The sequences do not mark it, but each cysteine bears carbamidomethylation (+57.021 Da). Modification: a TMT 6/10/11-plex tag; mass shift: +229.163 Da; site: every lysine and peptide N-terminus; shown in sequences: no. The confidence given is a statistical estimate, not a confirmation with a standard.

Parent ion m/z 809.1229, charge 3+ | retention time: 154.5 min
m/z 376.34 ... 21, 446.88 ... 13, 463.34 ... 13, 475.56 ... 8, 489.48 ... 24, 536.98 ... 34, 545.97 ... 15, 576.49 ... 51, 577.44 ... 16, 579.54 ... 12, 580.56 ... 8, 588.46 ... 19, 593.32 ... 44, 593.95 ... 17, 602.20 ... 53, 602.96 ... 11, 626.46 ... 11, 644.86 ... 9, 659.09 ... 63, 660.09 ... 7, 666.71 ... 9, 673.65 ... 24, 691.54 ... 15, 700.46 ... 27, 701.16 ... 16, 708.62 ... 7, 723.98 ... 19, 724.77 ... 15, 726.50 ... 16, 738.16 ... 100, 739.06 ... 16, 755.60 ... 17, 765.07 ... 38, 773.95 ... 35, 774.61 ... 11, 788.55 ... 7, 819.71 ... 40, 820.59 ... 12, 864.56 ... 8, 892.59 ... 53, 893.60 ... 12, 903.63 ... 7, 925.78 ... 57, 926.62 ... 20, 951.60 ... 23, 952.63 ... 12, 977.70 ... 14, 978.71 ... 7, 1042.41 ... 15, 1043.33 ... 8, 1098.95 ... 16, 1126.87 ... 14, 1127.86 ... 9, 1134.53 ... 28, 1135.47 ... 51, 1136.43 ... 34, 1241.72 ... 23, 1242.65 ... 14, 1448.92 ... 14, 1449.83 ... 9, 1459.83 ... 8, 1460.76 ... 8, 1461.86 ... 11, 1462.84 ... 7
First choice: LNYKPQE(me)EYPDLSK [low, 50%]; alternatively LNYKPQEE(me)YPDLSK [low, 40%]
Localization is not certain.
Measured neutral mass: 2424.347 Da
Peak assignments (top candidate): 376.34 y1 | 463.34 y2 | 489.48 b4²⁺ | 576.49 y3 | 577.44 y3 13C | 602.20 b6²⁺ | 673.65 b7²⁺ | 691.54 y4 | 738.16 b8²⁺ | 788.55 y5 | 819.71 b9²⁺ | 903.63 y11²⁺ | 925.78 b11²⁺ | 951.60 y6 | 952.63 y6 13C | 977.70 b4 | 978.71 b4 13C | 1042.41 y13²⁺ | 1448.92 y10 | 1449.83 y10 13C

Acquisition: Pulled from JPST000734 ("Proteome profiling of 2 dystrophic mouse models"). The sample is from Mus musculus. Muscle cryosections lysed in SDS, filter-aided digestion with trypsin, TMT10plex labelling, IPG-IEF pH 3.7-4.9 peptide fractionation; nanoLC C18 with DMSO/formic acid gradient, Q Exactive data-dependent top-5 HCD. Recorded for this sample: strain: C57BL/6 background; material: tibialis anterior muscle; health: mixed: healthy and Duchenne muscular dystrophy models; time: 16 weeks of age; multiplexed genotypes: wild type, mdx, mdx52 (3 mice each). Proteins were digested with trypsin. Spectra were recorded on Q Exactive using CID fragmentation. Fragments were measured at unit resolution, so match them within 0.5 m/z.